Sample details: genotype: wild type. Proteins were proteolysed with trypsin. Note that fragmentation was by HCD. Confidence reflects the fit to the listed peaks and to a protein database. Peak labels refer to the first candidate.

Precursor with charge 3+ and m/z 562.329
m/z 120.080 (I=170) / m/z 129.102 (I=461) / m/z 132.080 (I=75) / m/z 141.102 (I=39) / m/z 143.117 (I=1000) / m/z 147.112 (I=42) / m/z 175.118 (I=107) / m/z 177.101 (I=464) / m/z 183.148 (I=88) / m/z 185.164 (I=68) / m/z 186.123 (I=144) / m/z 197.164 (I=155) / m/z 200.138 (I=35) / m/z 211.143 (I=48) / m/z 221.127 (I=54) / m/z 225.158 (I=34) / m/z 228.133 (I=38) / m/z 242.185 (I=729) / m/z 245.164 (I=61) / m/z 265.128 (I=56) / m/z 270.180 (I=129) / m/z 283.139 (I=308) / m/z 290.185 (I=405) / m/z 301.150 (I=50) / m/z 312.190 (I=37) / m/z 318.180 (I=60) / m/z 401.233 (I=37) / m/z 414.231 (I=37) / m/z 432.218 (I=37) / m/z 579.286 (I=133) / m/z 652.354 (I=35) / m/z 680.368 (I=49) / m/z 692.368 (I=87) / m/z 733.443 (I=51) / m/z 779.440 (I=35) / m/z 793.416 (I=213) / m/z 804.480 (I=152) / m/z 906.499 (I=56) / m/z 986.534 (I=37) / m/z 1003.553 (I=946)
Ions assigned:
175.118  y1+
432.218  y3+
579.286  y4+
692.368  y5+
793.416  y6+
906.499  y7+
1003.553  y8+
270.180  b2+
986.534  y8-NH3+
143.117  a1+
242.185  a2+
183.148  int(PI-CO)
186.123  int(GK)
200.138  int(IN-CO)
211.143  int(PI)
228.133  int(IN)
312.190  int(PIT)
120.080  immonium F
Matches:
- [Carbamidomethyl]-LVINGKPITIFQER - likely